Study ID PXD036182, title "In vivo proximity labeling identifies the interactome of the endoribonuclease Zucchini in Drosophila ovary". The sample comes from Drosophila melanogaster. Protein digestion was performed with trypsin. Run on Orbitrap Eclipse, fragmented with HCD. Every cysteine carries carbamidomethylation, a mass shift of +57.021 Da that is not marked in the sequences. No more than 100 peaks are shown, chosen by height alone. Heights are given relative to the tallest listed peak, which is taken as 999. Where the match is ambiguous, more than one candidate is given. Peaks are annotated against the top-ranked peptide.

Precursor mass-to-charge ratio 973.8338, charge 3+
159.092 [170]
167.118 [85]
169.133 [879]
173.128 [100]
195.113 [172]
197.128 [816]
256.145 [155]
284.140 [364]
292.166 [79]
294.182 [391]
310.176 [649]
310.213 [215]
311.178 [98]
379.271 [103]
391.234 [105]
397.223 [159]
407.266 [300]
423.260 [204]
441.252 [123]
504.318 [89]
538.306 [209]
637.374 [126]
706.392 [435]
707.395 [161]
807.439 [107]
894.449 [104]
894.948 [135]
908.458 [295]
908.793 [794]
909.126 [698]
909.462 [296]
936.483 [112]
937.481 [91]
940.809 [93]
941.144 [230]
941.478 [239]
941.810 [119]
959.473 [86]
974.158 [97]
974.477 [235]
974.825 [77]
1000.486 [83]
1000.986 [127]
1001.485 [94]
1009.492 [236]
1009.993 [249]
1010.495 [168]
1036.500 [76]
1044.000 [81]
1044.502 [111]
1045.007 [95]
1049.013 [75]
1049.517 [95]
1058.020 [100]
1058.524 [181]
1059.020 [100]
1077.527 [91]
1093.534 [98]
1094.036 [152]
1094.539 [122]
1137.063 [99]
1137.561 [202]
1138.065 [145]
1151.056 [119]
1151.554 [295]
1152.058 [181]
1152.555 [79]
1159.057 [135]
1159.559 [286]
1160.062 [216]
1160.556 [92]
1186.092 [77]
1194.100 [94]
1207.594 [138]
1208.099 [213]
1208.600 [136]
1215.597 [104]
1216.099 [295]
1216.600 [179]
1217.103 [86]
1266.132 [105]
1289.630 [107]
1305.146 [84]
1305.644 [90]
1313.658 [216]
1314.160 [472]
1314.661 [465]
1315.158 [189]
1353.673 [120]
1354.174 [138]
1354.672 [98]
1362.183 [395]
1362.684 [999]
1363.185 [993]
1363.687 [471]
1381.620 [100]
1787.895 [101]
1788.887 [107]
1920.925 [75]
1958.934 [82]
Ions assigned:
159.092,imm(W)
169.133,a2
197.128,b2
292.166,y2-18
294.182,b3
310.176,y2
310.213,internal PVI
311.178,y2+i
391.234,b4
397.223,internal PWI
407.266,internal PPVI
423.260,y3
441.252,internal PVIM
504.318,internal PPPVI
538.306,internal PPVIM
637.374,internal PPVIMV
706.392,y5
707.395,y5+i
807.439,y6
908.458,y22^3
908.793,y22^3+i
909.126,y22^3+2i
909.462,y22^3+3i
936.483,y7
937.481,y7+i
940.809,y23^3
941.144,y23^3+i
941.478,y23^3+2i
941.810,y23^3+3i
1044.000,y16^2
1044.502,y16^2+i
1045.007,y16^2+2i
1093.534,y17^2
1094.036,y17^2+i
1094.539,y17^2+2i
1159.057,y18^2
1159.559,y18^2+i
1160.062,y18^2+2i
1160.556,y18^2+3i
1215.597,y19^2
1216.099,y19^2+i
1216.600,y19^2+2i
1217.103,y19^2+3i
1305.146,y21-17^2
1305.644,y21-17^2+i
1313.658,y21^2
1314.160,y21^2+i
1314.661,y21^2+2i
1315.158,y21^2+3i
1353.673,y22-17^2
1354.174,y22-17^2+i
1354.672,y22-17^2+2i
1362.183,y22^2
1362.684,y22^2+i
1363.185,y22^2+2i
1363.687,y22^2+3i
1958.934,y15
Interpretation: VPPPVIMVQNVNFRYNDETPWIYK
Reliability: high, 99%
Other candidates: none
Modifications: none
Elemental formula: C137H203N33O36S
Precursor mass error: +0.2 ppm
Bonds covered: 14 of 23
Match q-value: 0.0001
Precursor neutral mass: 2918.480 Da
Residues the ladder does not order: N10-D17, P20-W21, Y23-K24